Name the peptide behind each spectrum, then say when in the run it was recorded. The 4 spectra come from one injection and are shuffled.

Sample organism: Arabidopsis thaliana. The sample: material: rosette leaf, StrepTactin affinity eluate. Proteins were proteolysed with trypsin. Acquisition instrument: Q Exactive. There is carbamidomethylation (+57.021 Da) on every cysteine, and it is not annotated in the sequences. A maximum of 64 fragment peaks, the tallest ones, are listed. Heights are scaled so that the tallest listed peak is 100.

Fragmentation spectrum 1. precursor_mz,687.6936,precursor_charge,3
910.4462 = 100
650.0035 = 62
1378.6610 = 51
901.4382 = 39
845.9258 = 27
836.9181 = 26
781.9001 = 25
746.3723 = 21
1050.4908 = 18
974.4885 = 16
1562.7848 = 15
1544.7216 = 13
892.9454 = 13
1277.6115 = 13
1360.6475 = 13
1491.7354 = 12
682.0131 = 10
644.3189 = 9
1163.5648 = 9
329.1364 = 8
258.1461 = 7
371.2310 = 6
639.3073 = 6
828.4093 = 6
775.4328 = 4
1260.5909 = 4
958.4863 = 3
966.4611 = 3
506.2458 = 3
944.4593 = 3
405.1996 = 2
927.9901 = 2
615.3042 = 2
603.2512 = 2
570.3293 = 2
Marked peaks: 405.1996 = y3 | 506.2458 = y4 | 775.4328 = y6 | 1050.4908 = y8 | 1163.5648 = y9 | 1277.6115 = y10 | 639.3073 = y10^2 | 1378.6610 = y11 | 1491.7354 = y12 | 746.3723 = y12^2 | 1562.7848 = y13 | 781.9001 = y13^2 | 845.9258 = y14^2 | 910.4462 = y15^2 | 974.4885 = y16^2 | 371.2310 = b3 | 570.3293 = b5 | 258.1461 = y2-H2O | 1260.5909 = y10-NH3 | 1360.6475 = y11-H2O | 836.9181 = y14-H2O^2 | 901.4382 = y15-H2O^2 | 682.0131 = prec-NH3^3
Hits:
* IKEQAITNLCDRLTEEK	0.99
Retention time: 21.7 min

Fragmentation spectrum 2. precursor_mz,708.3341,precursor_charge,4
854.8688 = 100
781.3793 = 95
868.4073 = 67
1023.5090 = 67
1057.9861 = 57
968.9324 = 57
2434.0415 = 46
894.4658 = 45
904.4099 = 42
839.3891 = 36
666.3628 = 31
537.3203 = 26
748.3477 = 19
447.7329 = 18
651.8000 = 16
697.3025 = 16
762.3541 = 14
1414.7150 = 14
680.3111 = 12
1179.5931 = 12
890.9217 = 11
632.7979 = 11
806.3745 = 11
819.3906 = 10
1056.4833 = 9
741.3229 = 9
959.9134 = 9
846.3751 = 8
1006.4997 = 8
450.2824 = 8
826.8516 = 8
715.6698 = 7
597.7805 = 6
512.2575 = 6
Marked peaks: 450.2824 = y3 | 537.3203 = y4 | 666.3628 = y5 | 781.3793 = y6 | 894.4658 = y7 | 447.7329 = y7^2 | 1023.5090 = y8 | 512.2575 = y8^2 | 1179.5931 = y10 | 819.3906 = y14^2 | 1057.9861 = y19^2 | 748.3477 = y20^3 | 839.3891 = y23^3 | 868.4073 = y24^3 | 1056.4833 = b12 | 632.7979 = b14^2 | 854.8688 = b18^2 | 904.4099 = b19^2 | 968.9324 = b20^2 | 1006.4997 = y8-NH3 | 846.3751 = b18-NH3^2 | 959.9134 = b20-H2O^2
Hits:
* GGLSTGDKPGGEHAEEEGVEIDESKFR	0.99
Retention time: 19.4 min

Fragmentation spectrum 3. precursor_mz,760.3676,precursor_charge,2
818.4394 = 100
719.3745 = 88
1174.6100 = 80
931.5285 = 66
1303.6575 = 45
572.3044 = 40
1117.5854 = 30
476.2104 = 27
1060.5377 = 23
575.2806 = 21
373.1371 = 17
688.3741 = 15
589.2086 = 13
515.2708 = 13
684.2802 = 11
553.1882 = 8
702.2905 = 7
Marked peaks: 572.3044 = y6 | 719.3745 = y7 | 818.4394 = y8 | 931.5285 = y9 | 1117.5854 = y11 | 1174.6100 = y12 | 1303.6575 = y13 | 589.2086 = b6 | 702.2905 = b7 | 684.2802 = b7-H2O | 373.1371 = int. EEGG
Hits:
* SEEGGEIVFGGVDPK	0.99
Retention time: 23.7 min

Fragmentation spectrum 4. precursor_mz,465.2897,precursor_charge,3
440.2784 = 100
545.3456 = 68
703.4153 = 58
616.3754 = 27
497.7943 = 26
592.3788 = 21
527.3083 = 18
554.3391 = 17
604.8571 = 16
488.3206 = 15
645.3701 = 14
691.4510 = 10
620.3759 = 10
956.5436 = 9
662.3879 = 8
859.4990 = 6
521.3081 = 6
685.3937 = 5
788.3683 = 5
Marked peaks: 488.3206 = y4 | 545.3456 = y5 | 616.3754 = y6 | 703.4153 = y7 | 859.4990 = y9 | 956.5436 = y10 | 527.3083 = y11^2 | 592.3788 = b6 | 691.4510 = b7 | 685.3937 = y7-H2O
Hits:
* VKIPPGVSAGSILR	0.99
Retention time: 21.9 min